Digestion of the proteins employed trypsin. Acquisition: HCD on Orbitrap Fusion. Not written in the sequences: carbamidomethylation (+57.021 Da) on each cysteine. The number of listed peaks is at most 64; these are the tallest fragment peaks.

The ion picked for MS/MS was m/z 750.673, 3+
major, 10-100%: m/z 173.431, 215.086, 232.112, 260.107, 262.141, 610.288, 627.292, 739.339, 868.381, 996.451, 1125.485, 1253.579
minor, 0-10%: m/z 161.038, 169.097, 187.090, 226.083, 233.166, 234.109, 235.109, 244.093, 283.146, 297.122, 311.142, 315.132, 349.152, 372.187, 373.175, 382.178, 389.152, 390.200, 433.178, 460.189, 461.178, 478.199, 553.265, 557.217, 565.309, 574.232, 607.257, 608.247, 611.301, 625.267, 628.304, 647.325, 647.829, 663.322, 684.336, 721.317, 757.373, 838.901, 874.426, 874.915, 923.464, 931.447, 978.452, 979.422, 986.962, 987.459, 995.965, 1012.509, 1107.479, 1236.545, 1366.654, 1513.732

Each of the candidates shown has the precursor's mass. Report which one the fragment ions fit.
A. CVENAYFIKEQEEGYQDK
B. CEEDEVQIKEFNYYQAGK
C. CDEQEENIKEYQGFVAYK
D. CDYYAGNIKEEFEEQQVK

The answer is A.

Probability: 0.99
Fragment ions: 187.09 = y3-17(2+); 232.11 = a2; 235.11 = AY internal; 260.11 = b2; 262.14 = y2; 283.15 = YF-28 internal; 297.12 = ENA-18 internal; 311.14 = YF internal; 315.13 = ENA internal; 349.15 = NAY internal; 372.19 = y3-18; 373.18 = y3-17; 382.18 = AYF internal; 389.15 = b3; 390.20 = y3; 478.20 = ENAY internal; 553.27 = y4; 557.22 = b5-17; 574.23 = b5; 610.29 = y5; 627.29 = y10(2+); 721.32 = y6-18; 739.34 = y6; 757.37 = y12(2+); 838.90 = y13(2+); 868.38 = y7; 874.43 = y14(2+); 931.45 = y15(2+); 979.42 = b8-18; 986.96 = y16-18(2+); 987.46 = y16-17(2+); 995.97 = y16(2+); 996.45 = y8; 1107.48 = y9-18; 1125.49 = y9; 1236.55 = y10-17; 1253.58 = y10; 1366.65 = y11; 1513.73 = y12